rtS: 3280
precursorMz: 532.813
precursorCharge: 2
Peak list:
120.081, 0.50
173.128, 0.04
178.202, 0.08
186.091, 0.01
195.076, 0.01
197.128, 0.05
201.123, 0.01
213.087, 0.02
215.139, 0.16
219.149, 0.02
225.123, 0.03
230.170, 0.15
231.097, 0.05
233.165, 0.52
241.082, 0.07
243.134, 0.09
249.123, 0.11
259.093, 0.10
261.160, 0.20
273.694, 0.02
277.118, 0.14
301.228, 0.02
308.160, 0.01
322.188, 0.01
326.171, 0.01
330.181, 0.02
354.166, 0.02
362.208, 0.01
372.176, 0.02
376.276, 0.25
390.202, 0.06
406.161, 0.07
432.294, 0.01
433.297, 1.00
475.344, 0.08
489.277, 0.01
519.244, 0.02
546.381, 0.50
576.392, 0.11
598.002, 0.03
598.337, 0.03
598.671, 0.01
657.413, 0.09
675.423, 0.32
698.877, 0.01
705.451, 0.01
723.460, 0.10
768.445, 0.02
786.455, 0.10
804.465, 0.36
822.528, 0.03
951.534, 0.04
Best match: LFEELGK[+229.1629]
How sure: 0.99
Modified residues: a TMT 6/10/11-plex tag on K7
Calculated monoisotopic mass: 1063.6117 Da
Backbone bonds with an ion: 6 of 6
Residues whose order the peaks leave open: none
Ions assigned:
y2	433.297
a2	233.165
y3	546.381
Imm-F	120.081
y5	804.465
y4	675.423
y1	376.276
b2	261.160
int EL-CO	215.139
cleaved tag	230.170
int FE	277.118
int FE-CO	249.123
y5-H2O	786.455
int EE	259.093
int EL	243.134
y4-H2O	657.413
int FEE	406.161
int EE-H2O	241.082
b3	390.202
int EE-CO	231.097
y6	951.534
int EL-H2O	225.123
b4	519.244
int EEL	372.176
int EEL-H2O	354.166
a3	362.208

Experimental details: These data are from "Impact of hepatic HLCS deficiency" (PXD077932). The sample material stems from Mus musculus. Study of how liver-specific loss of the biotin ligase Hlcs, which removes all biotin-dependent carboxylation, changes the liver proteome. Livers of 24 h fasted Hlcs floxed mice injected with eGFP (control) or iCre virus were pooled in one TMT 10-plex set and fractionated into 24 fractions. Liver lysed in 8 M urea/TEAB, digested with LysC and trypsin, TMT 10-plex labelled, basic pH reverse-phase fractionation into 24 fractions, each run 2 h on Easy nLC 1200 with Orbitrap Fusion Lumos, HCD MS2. The sample: run type: fraction series; material: liver; genotype: Hlcs floxed; time: 24 h fasted; tmt mix: eGFP-injected control and iCre-injected Hlcs liver knockout; fraction: 13. The digestion used trypsin. Instrument = Orbitrap Fusion Lumos; fragmentation = HCD.